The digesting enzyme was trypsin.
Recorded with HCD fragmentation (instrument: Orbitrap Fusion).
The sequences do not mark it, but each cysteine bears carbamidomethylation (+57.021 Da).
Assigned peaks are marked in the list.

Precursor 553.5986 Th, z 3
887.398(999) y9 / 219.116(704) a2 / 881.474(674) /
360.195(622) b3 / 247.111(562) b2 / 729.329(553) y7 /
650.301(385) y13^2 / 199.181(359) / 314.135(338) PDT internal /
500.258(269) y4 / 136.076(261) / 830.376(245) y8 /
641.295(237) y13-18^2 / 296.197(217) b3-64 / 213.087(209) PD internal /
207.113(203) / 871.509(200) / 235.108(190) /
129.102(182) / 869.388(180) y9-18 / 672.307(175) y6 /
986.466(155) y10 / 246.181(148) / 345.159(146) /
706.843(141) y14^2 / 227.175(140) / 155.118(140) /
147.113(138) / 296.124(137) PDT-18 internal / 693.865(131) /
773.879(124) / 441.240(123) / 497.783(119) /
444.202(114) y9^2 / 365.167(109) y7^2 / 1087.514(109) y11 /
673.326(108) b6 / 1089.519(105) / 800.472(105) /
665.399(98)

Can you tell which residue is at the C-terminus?
R, arginine.

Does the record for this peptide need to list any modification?
Yes - oxidation on M1.

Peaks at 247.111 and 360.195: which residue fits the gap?
The gap comes to 113.084. The residue that fits is leucine or isoleucine (L/I), residue mass 113.084.

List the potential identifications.
  M[Oxidation]VLPDTVGTGGDSHTR | firm

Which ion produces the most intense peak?
mz=887.398; ion=y9; description=the last 9 residues (GTGGDSHTR), charge 1+